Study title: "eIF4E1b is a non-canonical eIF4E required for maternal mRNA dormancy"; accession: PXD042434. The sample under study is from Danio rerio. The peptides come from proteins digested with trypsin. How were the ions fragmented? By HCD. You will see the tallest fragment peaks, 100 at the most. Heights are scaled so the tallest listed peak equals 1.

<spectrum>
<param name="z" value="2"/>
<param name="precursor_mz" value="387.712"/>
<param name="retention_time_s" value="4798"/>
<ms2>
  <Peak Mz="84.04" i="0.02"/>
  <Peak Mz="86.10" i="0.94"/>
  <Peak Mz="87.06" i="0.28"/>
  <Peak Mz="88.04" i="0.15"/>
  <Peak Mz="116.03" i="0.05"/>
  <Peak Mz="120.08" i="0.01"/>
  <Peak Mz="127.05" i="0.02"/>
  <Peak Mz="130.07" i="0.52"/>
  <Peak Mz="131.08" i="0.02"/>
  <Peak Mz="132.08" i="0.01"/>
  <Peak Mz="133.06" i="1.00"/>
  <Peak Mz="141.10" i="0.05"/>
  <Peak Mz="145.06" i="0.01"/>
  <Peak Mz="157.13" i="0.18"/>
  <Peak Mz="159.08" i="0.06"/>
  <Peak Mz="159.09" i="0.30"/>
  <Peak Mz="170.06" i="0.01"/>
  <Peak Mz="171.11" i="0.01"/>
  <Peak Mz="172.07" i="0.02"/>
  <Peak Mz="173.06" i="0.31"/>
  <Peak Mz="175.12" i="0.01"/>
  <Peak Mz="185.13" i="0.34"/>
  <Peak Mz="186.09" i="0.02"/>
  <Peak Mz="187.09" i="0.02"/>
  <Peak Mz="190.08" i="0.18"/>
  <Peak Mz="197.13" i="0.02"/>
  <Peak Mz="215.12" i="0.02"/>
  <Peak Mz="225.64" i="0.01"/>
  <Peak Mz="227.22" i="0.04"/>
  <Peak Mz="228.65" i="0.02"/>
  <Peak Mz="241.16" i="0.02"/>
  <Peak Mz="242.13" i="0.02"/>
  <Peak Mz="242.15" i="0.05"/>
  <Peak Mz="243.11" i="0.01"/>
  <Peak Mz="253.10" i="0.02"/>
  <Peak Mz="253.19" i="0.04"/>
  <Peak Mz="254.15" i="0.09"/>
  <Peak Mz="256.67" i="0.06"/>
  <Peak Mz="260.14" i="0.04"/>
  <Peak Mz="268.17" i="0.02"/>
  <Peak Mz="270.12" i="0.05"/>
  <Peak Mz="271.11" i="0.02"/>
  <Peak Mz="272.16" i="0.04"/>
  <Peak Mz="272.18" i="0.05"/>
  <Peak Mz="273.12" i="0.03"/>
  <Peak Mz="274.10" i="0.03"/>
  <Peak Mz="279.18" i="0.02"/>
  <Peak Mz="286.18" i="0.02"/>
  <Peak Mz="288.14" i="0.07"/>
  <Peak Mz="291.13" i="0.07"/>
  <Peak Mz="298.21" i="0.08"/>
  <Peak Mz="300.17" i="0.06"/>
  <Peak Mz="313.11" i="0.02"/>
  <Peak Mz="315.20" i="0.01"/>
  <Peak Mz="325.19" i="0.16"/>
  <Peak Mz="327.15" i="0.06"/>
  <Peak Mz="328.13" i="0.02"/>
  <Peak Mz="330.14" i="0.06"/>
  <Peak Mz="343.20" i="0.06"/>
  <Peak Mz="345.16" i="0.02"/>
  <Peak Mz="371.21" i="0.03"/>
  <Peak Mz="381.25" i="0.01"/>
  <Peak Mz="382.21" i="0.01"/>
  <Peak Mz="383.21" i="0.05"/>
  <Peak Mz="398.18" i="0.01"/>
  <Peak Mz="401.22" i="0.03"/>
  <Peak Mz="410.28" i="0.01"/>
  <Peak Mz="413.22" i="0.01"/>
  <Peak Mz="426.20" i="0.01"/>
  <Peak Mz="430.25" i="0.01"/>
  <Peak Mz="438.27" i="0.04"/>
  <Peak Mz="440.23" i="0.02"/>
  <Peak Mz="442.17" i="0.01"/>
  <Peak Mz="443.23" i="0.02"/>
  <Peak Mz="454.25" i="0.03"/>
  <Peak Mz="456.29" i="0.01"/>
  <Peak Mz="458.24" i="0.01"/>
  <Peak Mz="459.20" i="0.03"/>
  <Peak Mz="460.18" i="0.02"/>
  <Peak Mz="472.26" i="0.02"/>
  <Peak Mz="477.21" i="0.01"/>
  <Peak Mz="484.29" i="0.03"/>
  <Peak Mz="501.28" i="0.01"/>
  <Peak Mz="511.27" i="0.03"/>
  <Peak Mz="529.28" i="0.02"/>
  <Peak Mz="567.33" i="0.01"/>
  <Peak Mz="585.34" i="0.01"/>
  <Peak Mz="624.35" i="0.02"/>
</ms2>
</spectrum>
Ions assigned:
- y1 +N, 133.06
- y2 +G, 190.08
- y3 +T, 291.13
- y4 +W, 477.21
- b2 +IA, 185.13
- b3 +I, 298.21
- b4 +W, 484.29
- b5 +T, 585.34
- y1-NH3, 116.03
- y2-H2O, 172.07
- y2-NH3, 173.06
- y3-H2O, 273.12
- y3-NH3, 274.10
- y4-H2O, 459.20
- y4-NH3, 460.18
- b5-H2O, 567.33
- b6-H2O, 624.35
- a2, 157.13
- a4, 456.29
- TG-CO internal, 131.08
- TG internal, 159.08
- WT-CO internal, 260.14
- WT-H2O internal, 270.12
- IW-CO internal, 272.18
- WT internal, 288.14
- IW internal, 300.17
- WTG-H2O internal, 327.15
- WTG internal, 345.16
- AIW internal, 371.21
- IWT-H2O internal, 383.21
- IWT internal, 401.22
- IWTG internal, 458.24
- AIWT internal, 472.26
- imm. L/I, 86.10
- imm. N, 87.06
- imm. W, 159.09
Peptide: IAIWTGN [probable]
Modified residues: none
Chemical formula: C36H55N9O10
Calculated mass: 773.4072 Da
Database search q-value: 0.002
Protein match: Eukaryotic translation initiation factor 4E family member 1c isoform X1 (eif4e1c, A0AC58H109)
Position in protein: 210-216
Taxon: Danio rerio
Cleavage: one end was not made by the enzyme
Residues the ladder does not order: I1-A2